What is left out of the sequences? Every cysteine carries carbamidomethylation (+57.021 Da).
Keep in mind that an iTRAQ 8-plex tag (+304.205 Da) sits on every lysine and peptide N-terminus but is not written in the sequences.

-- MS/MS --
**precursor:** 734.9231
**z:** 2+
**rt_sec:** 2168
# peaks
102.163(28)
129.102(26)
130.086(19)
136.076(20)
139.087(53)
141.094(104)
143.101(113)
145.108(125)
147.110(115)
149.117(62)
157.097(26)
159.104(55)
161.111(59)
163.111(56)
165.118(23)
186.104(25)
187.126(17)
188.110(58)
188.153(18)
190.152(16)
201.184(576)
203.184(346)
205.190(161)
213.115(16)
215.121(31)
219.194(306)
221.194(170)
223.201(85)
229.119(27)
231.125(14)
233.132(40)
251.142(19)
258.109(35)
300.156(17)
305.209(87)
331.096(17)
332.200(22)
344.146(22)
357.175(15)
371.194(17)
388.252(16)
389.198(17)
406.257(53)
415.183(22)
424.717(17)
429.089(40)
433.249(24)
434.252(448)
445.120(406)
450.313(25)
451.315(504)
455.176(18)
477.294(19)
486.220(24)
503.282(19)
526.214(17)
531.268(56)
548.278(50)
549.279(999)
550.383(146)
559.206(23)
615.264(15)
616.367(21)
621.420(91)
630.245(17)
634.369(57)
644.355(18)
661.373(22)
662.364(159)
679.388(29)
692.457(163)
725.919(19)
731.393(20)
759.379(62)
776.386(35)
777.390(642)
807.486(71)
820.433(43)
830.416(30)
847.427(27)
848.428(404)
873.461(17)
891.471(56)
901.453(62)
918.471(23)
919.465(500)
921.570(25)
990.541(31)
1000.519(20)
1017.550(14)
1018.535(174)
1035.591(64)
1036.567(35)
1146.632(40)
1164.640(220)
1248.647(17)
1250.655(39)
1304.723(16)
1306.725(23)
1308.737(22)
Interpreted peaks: {"y(1) +K": 451.315, "y(2) +V": 550.383, "y(3) +A": 621.420, "y(4) +A": 692.457, "y(5) +D": 807.486, "y(7) +DI": 1035.591, "b(1) +E": 434.252, "b(2) +D": 549.279, "b(3) +I": 662.364, "b(4) +D": 777.390, "b(5) +A": 848.428, "b(6) +A": 919.465, "b(7) +V": 1018.535, "b(2)-H2O": 531.268, "b(3)-H2O": 644.355, "b(4)-H2O": 759.379, "b(5)-H2O": 830.416, "b(6)-H2O": 901.453, "b(7)-H2O": 1000.519, "a(1)": 406.257, "a(3)": 634.369, "a(5)": 820.433, "a(6)": 891.471, "a(7)": 990.541, "precursor-H2O^2+": 725.919, "internal-DI": 229.119, "internal-DAA": 258.109, "internal-IDA": 300.156, "internal-DID": 344.146, "internal-DAAV": 357.175, "internal-IDAA": 371.194, "internal-DIDA": 415.183, "intact tag": 305.209}
Shortlist: {"EDIDAAVK": 0.99}
Molecular formula: C50[13C]14H109N15[15N]2O21
Intensity explained: 55%
Bonds covered: 7 of 7
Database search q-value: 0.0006
Precursor neutral mass: 1467.832 Da

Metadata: Derived from Rattus rattus. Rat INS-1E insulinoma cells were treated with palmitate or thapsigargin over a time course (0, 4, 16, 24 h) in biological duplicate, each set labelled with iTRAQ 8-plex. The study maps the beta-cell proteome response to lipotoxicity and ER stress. Enzyme: trypsin. Instrument used: LTQ Orbitrap Velos. Fragmentation used: HCD.